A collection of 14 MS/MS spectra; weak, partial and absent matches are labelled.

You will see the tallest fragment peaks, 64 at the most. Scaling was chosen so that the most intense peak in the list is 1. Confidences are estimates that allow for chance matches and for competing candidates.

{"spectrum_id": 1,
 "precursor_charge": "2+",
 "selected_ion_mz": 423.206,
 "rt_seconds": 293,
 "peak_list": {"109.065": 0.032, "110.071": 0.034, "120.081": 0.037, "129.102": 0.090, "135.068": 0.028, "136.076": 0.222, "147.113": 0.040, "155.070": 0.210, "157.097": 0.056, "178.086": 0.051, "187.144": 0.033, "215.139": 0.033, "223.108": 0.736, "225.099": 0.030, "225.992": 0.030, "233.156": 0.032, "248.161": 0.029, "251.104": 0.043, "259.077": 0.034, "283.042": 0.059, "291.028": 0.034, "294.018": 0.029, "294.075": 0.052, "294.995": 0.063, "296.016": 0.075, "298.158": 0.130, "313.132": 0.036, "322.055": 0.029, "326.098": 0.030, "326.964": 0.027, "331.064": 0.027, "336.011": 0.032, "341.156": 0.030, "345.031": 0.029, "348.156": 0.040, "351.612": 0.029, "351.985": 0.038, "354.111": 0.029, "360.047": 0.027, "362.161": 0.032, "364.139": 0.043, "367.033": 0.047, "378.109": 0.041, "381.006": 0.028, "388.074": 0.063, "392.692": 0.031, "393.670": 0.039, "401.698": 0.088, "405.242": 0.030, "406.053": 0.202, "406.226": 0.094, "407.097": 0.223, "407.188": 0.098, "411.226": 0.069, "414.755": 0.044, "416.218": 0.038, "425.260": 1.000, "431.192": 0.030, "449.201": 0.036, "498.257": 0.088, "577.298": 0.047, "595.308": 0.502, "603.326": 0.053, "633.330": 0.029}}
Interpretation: SYPSYTK - fairly confident
Modified residues: none
Fragment annotation:
m/z 129.10: y1-H2O
m/z 136.08: Y immonium
m/z 147.11: y1
m/z 223.11: a2
m/z 248.16: y2
m/z 251.10: b2
m/z 298.16: y5^2
m/z 348.16: b3
m/z 411.23: y3
m/z 449.20: int. PSYT
m/z 498.26: y4
m/z 577.30: y5-H2O
m/z 595.31: y5

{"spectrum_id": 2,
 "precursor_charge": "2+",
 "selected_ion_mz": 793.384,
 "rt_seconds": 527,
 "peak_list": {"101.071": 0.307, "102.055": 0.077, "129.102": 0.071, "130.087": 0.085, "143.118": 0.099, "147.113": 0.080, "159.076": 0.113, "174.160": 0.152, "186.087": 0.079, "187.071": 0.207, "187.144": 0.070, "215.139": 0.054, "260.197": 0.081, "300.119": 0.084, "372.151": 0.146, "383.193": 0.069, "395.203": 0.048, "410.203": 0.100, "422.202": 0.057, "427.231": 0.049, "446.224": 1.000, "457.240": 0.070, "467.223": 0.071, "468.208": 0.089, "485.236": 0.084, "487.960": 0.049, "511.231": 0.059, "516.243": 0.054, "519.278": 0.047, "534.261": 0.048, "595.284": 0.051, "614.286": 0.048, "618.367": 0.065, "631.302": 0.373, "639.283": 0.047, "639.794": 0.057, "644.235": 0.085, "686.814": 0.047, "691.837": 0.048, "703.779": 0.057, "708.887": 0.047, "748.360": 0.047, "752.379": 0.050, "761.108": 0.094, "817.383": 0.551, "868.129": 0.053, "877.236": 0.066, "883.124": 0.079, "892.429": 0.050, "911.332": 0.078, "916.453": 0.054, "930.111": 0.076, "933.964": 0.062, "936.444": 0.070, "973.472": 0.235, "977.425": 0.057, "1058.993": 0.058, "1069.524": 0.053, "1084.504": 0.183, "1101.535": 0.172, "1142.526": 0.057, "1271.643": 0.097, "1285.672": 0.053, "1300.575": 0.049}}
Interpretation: GEQGLQGVWGQP[Oxidation]GEK - leaning
Fragment annotation:
m/z 101.07: Q immonium
m/z 102.06: E immonium
m/z 129.10: y1-H2O
m/z 130.09: y1-NH3
m/z 147.11: y1
m/z 159.08: a2
m/z 186.09: int. QG
m/z 187.07: b2
m/z 300.12: int. P[Oxidation]GE
m/z 372.15: b4
m/z 427.23: int. QGLQ
m/z 446.22: y4
m/z 457.24: a5
m/z 467.22: b5-H2O
m/z 468.21: b5-NH3
m/z 485.24: b5
m/z 595.28: b6-H2O
m/z 631.30: y6
m/z 691.84: y13-NH3^2
m/z 817.38: y7
m/z 916.45: y8
m/z 973.47: y9
m/z 1084.50: y10-NH3
m/z 1101.54: y10
m/z 1271.64: y12

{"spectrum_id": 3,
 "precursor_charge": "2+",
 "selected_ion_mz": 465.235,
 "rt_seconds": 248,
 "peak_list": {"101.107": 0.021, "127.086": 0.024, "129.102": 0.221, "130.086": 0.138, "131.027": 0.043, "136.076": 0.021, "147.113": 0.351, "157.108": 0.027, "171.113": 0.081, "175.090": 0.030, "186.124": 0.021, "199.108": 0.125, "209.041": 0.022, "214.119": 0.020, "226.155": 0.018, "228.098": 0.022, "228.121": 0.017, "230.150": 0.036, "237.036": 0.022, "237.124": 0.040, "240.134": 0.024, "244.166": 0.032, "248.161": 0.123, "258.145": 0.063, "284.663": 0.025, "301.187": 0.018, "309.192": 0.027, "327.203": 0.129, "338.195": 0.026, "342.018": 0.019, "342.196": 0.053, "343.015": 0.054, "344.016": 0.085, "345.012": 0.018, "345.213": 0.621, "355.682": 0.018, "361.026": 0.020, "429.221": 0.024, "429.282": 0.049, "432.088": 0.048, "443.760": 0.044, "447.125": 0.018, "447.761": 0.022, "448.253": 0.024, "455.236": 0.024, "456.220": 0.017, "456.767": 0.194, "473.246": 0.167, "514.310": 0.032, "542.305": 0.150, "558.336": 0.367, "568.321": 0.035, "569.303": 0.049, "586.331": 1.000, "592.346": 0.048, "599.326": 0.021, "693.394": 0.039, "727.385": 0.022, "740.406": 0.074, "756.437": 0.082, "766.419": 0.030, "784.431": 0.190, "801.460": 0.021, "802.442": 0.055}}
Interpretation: AMQSLHSR - doubtful
Fragment annotation:
m/z 157.11: y1-H2O
m/z 175.09: a2
m/z 355.68: y6-NH3^2
m/z 599.33: y5
m/z 727.39: y6

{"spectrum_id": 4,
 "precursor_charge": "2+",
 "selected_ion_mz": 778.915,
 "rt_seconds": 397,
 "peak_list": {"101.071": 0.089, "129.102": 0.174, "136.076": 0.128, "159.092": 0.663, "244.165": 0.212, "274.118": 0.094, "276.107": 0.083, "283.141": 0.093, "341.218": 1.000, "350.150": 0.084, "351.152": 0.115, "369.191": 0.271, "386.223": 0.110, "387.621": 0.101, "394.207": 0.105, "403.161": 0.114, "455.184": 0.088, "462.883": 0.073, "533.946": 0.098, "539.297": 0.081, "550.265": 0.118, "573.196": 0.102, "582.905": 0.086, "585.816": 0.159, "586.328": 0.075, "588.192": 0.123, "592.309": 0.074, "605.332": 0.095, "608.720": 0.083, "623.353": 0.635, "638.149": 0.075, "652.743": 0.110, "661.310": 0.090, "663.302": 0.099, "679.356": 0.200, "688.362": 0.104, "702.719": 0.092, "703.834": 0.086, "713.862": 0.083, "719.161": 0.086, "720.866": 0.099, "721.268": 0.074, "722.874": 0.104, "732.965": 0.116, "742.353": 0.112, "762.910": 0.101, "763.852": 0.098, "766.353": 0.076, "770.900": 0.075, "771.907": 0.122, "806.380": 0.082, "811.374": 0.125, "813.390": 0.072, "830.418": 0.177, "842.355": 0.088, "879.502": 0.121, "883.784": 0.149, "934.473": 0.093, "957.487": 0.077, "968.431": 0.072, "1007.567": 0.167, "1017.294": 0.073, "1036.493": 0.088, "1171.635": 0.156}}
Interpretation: no confident match

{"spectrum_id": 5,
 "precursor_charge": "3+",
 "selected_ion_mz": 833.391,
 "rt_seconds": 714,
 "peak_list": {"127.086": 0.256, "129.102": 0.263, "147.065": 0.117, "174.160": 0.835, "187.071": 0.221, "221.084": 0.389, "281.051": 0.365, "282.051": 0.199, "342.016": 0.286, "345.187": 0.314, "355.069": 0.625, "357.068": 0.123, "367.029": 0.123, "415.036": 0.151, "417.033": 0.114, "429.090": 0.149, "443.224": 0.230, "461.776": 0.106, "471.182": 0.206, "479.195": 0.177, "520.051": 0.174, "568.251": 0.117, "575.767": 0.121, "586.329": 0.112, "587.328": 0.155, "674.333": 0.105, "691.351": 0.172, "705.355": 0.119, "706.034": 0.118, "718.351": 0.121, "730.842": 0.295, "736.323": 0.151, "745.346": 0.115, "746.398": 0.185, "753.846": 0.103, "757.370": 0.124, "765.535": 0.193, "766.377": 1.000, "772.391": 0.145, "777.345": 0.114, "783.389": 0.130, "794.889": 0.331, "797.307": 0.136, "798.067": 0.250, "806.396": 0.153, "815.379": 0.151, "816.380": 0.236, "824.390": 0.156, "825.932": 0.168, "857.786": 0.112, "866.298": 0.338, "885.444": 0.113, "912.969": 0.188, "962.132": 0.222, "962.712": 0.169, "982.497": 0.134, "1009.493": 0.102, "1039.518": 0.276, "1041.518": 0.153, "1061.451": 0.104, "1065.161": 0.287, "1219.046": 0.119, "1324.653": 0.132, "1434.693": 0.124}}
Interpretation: GEAGDYGFIGPP[Oxidation]GPQGPP[Oxidation]GEAGLP[Oxidation]GR - doubtful
Fragment annotation:
m/z 187.07: b2
m/z 345.19: y3
m/z 443.22: y9^2
m/z 586.33: y6
m/z 757.37: y16-H2O^2
m/z 766.38: y16^2
m/z 772.39: y8
m/z 794.89: y17^2
m/z 797.31: b8
m/z 885.44: y9
m/z 982.50: y10
m/z 1039.52: y11
m/z 1434.69: y15

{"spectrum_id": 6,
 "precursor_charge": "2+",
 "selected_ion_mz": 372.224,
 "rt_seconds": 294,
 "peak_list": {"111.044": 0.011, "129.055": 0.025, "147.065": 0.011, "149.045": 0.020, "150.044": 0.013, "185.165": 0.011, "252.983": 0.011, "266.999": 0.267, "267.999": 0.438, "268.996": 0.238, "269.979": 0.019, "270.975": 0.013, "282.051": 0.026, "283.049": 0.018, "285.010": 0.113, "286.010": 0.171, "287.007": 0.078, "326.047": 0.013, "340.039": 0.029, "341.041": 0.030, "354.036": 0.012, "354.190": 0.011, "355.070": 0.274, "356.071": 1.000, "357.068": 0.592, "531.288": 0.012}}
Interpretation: LVAGIDR - tentative
Fragment annotation:
m/z 185.17: a2
m/z 531.29: y5

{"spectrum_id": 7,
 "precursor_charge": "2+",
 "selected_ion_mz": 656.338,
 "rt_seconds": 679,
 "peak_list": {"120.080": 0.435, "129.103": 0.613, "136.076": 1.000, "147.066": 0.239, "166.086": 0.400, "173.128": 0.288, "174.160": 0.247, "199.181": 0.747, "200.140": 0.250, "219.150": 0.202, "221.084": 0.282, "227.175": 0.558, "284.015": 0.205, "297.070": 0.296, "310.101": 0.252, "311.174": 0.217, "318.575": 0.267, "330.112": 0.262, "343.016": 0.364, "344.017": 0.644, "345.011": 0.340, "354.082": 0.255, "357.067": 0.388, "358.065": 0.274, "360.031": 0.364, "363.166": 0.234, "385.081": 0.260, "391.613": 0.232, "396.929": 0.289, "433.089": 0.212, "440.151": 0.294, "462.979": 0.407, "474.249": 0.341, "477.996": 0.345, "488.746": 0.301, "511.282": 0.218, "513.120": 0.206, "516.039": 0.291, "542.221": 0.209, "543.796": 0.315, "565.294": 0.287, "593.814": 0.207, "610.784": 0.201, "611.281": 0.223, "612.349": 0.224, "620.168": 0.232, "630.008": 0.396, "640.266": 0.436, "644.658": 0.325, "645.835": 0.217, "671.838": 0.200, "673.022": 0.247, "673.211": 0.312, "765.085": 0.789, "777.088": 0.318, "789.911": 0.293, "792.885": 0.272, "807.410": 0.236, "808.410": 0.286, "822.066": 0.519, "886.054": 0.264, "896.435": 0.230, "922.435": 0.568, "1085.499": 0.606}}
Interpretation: LLYN[Deamidated]NVSNFAR - tentative
Fragment annotation:
m/z 120.08: F immonium
m/z 136.08: Y immonium
m/z 199.18: a2
m/z 227.18: b2
m/z 807.41: y7
m/z 922.44: y8
m/z 1085.50: y9

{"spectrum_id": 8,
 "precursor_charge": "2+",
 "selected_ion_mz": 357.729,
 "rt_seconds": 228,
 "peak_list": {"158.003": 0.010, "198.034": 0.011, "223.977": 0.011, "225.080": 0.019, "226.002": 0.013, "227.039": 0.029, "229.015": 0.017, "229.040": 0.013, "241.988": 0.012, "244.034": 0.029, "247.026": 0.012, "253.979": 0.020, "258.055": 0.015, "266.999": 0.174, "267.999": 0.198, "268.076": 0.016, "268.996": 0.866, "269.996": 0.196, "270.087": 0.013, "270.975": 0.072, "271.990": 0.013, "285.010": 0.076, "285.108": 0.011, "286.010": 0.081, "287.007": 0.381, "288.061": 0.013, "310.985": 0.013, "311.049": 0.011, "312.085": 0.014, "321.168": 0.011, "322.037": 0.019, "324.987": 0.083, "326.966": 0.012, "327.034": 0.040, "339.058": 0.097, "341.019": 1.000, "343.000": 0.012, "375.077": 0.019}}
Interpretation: VTAAKPK - doubtful
Fragment annotation: no assignments

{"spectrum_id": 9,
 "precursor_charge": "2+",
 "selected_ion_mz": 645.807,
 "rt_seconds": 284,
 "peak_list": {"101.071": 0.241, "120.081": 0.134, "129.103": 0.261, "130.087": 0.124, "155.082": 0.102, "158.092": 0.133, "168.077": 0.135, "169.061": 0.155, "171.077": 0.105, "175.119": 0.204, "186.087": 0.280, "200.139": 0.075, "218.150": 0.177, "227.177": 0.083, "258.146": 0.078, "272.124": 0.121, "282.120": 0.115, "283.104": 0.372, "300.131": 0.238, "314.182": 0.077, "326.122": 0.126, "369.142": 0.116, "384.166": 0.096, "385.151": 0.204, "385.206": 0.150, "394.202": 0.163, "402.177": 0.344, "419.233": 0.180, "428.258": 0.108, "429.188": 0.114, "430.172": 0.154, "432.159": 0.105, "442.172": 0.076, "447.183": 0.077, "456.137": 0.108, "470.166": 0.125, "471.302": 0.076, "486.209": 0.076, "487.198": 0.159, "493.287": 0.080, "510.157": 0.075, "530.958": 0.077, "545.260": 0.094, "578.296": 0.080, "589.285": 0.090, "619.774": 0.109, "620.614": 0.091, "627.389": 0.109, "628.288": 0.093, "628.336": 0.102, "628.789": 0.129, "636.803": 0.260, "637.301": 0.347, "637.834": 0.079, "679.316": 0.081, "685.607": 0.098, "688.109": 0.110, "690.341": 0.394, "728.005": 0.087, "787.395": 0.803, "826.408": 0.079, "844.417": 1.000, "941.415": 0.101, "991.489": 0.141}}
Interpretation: QGNFGPP[Oxidation]GSTGQK - doubtful
Fragment annotation:
m/z 101.07: a1
m/z 120.08: F immonium
m/z 129.10: y1-H2O
m/z 130.09: y1-NH3
m/z 155.08: int. GP
m/z 158.09: a2
m/z 168.08: b2-H2O
m/z 169.06: b2-NH3
m/z 171.08: int. P[Oxidation]G
m/z 186.09: b2
m/z 258.15: y2-NH3
m/z 282.12: b3-H2O
m/z 283.10: b3-NH3
m/z 300.13: b3
m/z 314.18: y3-H2O
m/z 394.20: y8^2
m/z 429.19: b4-H2O
m/z 430.17: b4-NH3
m/z 486.21: b5-H2O
m/z 487.20: b5-NH3
m/z 636.80: parent-H2O^2
m/z 637.30: parent-NH3^2
m/z 690.34: y7
m/z 787.40: y8
m/z 826.41: y9-H2O
m/z 844.42: y9
m/z 941.42: b10-H2O
m/z 991.49: y10

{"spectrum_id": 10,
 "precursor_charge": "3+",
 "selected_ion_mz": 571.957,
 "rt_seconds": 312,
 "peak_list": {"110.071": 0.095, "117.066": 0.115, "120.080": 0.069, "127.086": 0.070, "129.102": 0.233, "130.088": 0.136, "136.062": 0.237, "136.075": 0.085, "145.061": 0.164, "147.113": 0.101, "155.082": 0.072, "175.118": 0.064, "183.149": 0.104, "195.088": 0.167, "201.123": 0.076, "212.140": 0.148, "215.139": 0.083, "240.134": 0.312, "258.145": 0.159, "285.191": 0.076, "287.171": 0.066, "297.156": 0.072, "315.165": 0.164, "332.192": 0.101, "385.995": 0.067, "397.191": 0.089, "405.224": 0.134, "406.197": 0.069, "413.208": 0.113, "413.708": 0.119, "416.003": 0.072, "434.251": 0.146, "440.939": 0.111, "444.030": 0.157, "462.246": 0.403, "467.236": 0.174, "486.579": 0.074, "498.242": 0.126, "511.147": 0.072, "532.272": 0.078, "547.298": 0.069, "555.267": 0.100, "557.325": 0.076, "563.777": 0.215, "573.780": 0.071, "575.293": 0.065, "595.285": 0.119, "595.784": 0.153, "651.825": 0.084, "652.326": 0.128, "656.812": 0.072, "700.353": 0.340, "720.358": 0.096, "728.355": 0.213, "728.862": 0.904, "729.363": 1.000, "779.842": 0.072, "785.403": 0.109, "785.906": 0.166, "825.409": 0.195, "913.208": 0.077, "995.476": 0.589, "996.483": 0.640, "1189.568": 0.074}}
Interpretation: GSIGPIGHP[Oxidation]GPP[Oxidation]GPEGQK - leaning
Fragment annotation:
m/z 110.07: H immonium
m/z 117.07: a2
m/z 127.09: int. GP-CO
m/z 129.10: y1-H2O
m/z 130.09: y1-NH3
m/z 145.06: b2
m/z 147.11: y1
m/z 155.08: int. GP
m/z 195.09: int. GH
m/z 201.12: int. SI
m/z 240.13: b3-H2O
m/z 258.15: b3
m/z 287.17: a4
m/z 297.16: b4-H2O
m/z 315.17: b4
m/z 332.19: y3
m/z 405.22: int. PIGH
m/z 413.21: y8^2
m/z 413.71: y8^2 isotope
m/z 498.24: y10^2
m/z 575.29: int. PIGHP[Oxidation]G
m/z 595.29: y12^2
m/z 595.78: y12^2 isotope
m/z 651.83: y13^2
m/z 652.33: y13^2 isotope
m/z 700.35: y14^2
m/z 728.36: y7
m/z 728.86: y15^2
m/z 729.36: y15^2 isotope
m/z 785.40: y16^2
m/z 785.91: y16^2 isotope
m/z 825.41: y8
m/z 995.48: y10
m/z 996.48: y10 isotope
m/z 1189.57: y12

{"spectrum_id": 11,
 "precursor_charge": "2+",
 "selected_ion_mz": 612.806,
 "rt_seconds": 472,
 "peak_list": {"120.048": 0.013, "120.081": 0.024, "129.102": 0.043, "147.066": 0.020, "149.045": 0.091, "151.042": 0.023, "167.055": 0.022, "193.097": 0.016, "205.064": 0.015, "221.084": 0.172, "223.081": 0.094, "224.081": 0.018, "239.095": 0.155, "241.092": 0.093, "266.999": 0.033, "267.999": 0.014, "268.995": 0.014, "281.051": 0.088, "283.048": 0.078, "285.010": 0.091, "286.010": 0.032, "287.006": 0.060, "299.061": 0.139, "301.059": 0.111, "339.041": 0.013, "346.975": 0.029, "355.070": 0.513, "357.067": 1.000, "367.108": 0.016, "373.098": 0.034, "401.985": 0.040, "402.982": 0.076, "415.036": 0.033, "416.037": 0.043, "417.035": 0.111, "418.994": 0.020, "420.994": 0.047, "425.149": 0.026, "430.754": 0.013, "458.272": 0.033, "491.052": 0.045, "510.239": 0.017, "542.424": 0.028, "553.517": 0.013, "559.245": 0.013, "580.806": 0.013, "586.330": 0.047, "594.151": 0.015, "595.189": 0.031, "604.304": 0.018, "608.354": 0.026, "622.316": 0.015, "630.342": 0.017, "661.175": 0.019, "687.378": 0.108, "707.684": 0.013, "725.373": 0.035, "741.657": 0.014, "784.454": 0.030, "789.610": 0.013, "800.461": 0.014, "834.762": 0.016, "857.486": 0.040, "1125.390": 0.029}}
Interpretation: GYM[Oxidation]GLTGAP[Oxidation]GLR - doubtful
Fragment annotation:
m/z 193.10: a2
m/z 425.15: b4
m/z 458.27: y4
m/z 580.81: parent-CH4SO^2
m/z 586.33: y6
m/z 687.38: y7
m/z 800.46: y8
m/z 857.49: y9

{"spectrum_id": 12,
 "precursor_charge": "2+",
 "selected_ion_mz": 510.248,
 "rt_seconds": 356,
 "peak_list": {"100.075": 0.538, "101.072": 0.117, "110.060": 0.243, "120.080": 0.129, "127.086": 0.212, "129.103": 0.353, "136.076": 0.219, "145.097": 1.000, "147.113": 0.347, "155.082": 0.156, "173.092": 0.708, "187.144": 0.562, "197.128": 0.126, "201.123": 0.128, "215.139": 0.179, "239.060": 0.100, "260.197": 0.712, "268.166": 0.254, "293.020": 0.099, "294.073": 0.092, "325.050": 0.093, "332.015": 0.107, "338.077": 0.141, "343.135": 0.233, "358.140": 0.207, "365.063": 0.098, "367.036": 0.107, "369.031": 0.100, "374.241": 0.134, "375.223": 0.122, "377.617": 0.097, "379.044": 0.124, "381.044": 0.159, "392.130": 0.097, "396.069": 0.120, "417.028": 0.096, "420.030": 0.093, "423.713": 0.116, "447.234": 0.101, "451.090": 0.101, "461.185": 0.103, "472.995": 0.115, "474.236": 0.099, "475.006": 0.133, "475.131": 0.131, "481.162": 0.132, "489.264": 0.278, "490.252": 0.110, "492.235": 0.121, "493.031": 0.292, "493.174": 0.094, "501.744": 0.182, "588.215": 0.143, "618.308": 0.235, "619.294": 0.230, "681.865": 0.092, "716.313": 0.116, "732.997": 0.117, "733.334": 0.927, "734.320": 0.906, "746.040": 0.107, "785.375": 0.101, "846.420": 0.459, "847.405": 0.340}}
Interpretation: ATLDEDN[Deamidated]LK - confident
Modified residues: deamidation on N7
Fragment annotation:
m/z 129.10: y1-H2O
m/z 145.10: a2
m/z 147.11: y1
m/z 155.08: b2-H2O
m/z 173.09: b2
m/z 260.20: y2
m/z 268.17: b3-H2O
m/z 375.22: y3
m/z 475.13: int. DEDN[Deamidated]
m/z 490.25: y4
m/z 619.29: y5
m/z 716.31: y6-H2O
m/z 734.32: y6
m/z 847.41: y7

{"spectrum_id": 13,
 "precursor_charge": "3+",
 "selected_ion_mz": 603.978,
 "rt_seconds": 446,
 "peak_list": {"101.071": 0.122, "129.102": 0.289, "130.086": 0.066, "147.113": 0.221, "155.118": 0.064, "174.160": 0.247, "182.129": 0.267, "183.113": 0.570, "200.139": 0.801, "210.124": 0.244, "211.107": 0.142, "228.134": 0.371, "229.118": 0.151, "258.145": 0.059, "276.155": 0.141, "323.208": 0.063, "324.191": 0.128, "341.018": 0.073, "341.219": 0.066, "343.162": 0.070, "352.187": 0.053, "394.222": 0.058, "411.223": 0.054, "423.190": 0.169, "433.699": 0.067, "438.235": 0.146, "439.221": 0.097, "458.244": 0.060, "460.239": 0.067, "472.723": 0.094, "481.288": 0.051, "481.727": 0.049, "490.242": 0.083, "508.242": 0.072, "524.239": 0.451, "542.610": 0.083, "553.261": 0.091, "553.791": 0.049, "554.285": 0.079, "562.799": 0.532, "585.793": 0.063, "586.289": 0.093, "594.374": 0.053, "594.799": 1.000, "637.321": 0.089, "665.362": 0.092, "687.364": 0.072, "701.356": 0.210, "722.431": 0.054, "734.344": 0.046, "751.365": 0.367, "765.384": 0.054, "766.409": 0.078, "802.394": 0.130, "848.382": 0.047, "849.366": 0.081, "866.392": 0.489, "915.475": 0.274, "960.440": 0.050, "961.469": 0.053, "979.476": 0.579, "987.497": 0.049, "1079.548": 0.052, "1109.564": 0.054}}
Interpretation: RGPIGLAGQSGDPGLN[Deamidated]GSR - tentative
Fragment annotation:
m/z 101.07: Q immonium
m/z 481.29: b5
m/z 586.29: y6-H2O
m/z 594.37: b6
m/z 701.36: y7
m/z 722.43: b8
m/z 960.44: y10
m/z 1109.56: b12

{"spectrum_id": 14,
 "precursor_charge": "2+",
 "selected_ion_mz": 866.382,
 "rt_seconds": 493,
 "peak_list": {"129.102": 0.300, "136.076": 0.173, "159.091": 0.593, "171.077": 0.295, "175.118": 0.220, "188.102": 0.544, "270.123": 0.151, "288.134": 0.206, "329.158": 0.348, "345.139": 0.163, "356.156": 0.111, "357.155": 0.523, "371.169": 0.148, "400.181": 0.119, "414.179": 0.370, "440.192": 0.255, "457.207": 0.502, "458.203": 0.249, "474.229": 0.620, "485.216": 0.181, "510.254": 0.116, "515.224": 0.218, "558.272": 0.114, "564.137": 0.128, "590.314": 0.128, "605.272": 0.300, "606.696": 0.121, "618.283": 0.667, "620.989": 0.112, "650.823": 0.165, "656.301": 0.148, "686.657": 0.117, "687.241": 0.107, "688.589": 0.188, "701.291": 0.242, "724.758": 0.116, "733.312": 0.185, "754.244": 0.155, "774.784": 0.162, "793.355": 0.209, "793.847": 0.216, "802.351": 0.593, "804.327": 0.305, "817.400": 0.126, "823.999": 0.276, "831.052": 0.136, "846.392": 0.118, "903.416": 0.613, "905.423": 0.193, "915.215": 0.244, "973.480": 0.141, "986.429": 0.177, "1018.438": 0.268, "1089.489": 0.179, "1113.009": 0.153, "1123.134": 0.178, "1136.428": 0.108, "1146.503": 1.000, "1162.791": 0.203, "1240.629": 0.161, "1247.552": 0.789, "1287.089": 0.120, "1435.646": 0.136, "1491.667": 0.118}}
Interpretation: GAP[Oxidation]GWTGADGLDGSP[Oxidation]GER - leaning
Fragment annotation:
m/z 159.09: W immonium
m/z 171.08: int. P[Oxidation]G
m/z 175.12: y1
m/z 270.12: int. WT-H2O
m/z 288.13: int. WT
m/z 345.14: int. TGAD
m/z 357.16: int. P[Oxidation]GW
m/z 457.21: y4-NH3
m/z 458.20: int. P[Oxidation]GWT
m/z 474.23: y4
m/z 485.22: b5
m/z 515.22: int. P[Oxidation]GWTG
m/z 618.28: y6
m/z 733.31: y7
m/z 793.36: y16-H2O^2
m/z 793.85: y16-NH3^2
m/z 802.35: y16^2
m/z 846.39: y8
m/z 903.42: y9
m/z 1018.44: y10
m/z 1089.49: y11
m/z 1146.50: y12
m/z 1247.55: y13

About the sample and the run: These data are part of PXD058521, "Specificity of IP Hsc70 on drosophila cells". Sample origin: Drosophila melanogaster. The study checks the specificity of a polyclonal anti-Hsc70-4 antibody in Drosophila S2 cells. Proteins were immunoprecipitated with anti-Hsc70-4 or a control IgG from S2naive cells, which do not take up dsRNA, and from S2Xpress cells, which were adapted to protein-free medium and do take it up. Co-precipitated proteins were identified by LC-MS/MS. The sample: material: cells. Enzymatic digestion was performed using trypsin. These are HCD spectra acquired on Q Exactive HF.